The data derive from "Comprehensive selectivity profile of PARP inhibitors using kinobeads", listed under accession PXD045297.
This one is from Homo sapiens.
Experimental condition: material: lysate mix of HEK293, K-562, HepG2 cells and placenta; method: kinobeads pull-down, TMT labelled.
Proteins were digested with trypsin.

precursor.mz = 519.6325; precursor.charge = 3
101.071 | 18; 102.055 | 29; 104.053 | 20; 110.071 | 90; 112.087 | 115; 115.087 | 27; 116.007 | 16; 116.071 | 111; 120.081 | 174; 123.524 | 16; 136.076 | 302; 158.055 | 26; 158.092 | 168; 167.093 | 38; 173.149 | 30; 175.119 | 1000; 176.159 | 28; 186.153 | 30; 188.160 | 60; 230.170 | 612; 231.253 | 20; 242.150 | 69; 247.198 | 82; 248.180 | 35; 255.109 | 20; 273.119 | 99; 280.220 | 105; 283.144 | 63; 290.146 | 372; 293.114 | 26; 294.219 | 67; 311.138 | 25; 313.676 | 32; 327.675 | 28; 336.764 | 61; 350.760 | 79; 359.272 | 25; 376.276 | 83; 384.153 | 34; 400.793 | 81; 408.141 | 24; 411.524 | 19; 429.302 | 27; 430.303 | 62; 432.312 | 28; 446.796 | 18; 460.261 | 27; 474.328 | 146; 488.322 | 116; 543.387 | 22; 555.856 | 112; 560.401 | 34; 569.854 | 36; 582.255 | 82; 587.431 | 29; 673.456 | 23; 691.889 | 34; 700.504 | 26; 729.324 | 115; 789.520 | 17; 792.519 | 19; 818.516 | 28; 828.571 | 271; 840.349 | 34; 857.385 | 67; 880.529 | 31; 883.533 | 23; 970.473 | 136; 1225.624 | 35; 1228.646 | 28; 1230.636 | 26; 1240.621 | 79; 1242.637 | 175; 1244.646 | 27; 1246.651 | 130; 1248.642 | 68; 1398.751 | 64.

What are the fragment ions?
{"175.12": "y1", "290.15": "y2", "582.26": "y4", "729.32": "y5", "857.39": "y6", "970.47": "y7", "587.43": "b1", "294.22": "b1^2+", "700.50": "b2", "350.76": "b2^2+", "828.57": "b3", "488.32": "b4^2+", "569.85": "b5^2+", "691.89": "b7^2+", "158.09": "y1-17", "273.12": "y2-17", "840.35": "y6-17", "242.15": "LQ internal", "283.14": "FY-28 internal", "293.11": "YE internal", "311.14": "FY internal", "408.14": "YED internal", "101.07": "imm. Q", "102.06": "imm. E", "112.09": "imm. R-17", "120.08": "imm. F", "136.08": "imm. Y", "230.17": "intact tag"}

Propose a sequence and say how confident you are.
[TMT6plex]-K[TMT6plex]LQFYEDR [confident]

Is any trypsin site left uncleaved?
1, C-terminal to K1.

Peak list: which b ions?
b1, b2, b3, b4, b5 and b7.

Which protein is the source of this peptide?
Tyrosine-protein kinase JAK2 (JAK2, O60674), residues 762 to 769 (other genes whose proteins hold it: 1).

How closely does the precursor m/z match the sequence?
With a calculated m/z of 519.6328, the error comes to -0.5 ppm.